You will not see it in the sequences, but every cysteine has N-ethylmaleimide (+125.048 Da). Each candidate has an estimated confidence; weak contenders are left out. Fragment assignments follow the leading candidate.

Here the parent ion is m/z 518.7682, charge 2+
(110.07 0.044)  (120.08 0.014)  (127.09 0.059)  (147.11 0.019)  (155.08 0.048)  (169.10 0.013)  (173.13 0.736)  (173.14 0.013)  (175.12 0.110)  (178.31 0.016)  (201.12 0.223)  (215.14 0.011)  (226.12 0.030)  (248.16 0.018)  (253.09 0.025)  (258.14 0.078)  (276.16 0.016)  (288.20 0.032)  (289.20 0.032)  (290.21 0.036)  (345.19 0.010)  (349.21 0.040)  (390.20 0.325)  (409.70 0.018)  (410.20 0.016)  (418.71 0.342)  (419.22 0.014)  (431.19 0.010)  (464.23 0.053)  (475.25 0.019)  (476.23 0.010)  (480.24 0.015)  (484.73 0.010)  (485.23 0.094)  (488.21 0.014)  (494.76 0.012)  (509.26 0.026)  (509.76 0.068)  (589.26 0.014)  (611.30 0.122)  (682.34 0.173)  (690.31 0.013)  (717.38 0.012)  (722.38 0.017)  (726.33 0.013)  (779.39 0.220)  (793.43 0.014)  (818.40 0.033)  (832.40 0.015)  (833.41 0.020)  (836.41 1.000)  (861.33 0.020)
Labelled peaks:
147.11,y1 +K
248.16,y2 +T
349.21,y3 +T
464.23,y4 +D
611.30,y5 +F
682.34,y6 +A
779.39,y7 +P
390.20,y7 2+
836.41,y8 +G
418.71,y8 2+
475.25,y9 2+ +L
201.12,b2 +SL
258.14,b3 +G
818.40,y8-H2O
409.70,y8-H2O 2+
410.20,y8-NH3 2+
173.13,a2
509.76,precursor-H2O 2+
127.09,internal GP-CO
155.08,internal GP
169.10,internal PA
226.12,internal GPA
431.19,internal PAFD
120.08,imm(F)
Best hit: SLGPAFDTTK (99%)
Modified residues: none | Theoretical neutral mass: 1035.5237 Da | Precursor error: -1.8 ppm | Share of listed intensity explained: 84% | Cleavages seen: 9 of 9 | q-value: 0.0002 | Precursor neutral mass: 1035.522 Da | Order taken from the database: none

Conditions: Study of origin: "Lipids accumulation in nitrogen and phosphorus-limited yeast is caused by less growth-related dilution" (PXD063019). Species in the dataset: Yarrowia lipolytica and Rhodotorula toruloides. The sample: strain: IFO0880; material: cells; method: label-free data-dependent acquisition, Orbitrap Fusion Lumos. The enzyme used for digestion was trypsin. The fragments were produced by HCD.